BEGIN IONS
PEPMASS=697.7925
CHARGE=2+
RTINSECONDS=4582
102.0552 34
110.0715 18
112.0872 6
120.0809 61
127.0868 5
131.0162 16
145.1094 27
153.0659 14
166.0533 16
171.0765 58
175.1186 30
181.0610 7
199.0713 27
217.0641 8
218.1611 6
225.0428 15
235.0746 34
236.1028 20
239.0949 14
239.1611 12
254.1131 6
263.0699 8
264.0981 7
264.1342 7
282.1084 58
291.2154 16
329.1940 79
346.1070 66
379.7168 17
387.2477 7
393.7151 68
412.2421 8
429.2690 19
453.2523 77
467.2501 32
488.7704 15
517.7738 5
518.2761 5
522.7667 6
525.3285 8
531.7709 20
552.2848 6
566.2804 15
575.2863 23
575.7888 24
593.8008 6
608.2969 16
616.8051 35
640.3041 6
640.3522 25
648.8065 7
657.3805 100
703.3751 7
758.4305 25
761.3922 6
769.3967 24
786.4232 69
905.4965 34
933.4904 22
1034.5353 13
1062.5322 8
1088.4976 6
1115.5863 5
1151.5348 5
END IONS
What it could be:
* [iTRAQ4plex]-QRIDEFES[Phospho]M[Oxidation], 99%
Modifications: an iTRAQ 4-plex tag on the N-terminus, phosphorylation on S8 and oxidation on M9
Molecular formula: C52[13C]3H88N14[15N]O23PS
Calculated monoisotopic mass: 1393.5707 Da
Error: -0.2 ppm
Share of listed intensity explained: 52%
Bond coverage: 6 of 8
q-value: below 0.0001
Residues the ladder does not order: Q1-R2, I3-D4
Annotated peaks: y1 (166.0533), b2 (429.2690), b4 (657.3805), b4++ (329.1940), b5 (786.4232), b5++ (393.7151), b6 (933.4904), b6++ (467.2501), b7 (1062.5322), b7++ (531.7709), y2-H3PO4 (235.0746), b2-NH3 (412.2421), b3-NH3 (525.3285), b4-NH3 (640.3522), b5-NH3 (769.3967), b7-H2O++ (522.7667), b8-H3PO4++ (566.2804), a5 (758.4305), a6 (905.4965), a7 (1034.5353), p-H3PO4++ (648.8065), Imm-E (102.0552), Imm-R-NH3 (112.0872), Imm-F (120.0809), tag ion (145.1094)

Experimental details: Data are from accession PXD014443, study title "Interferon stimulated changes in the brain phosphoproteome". Sample species: Mus musculus. Experimental condition: material: primary astrocytes; extract: singly phosphorylated peptides; fraction: 2. Digestion: trypsin. For these measurements the instrument was Q Exactive.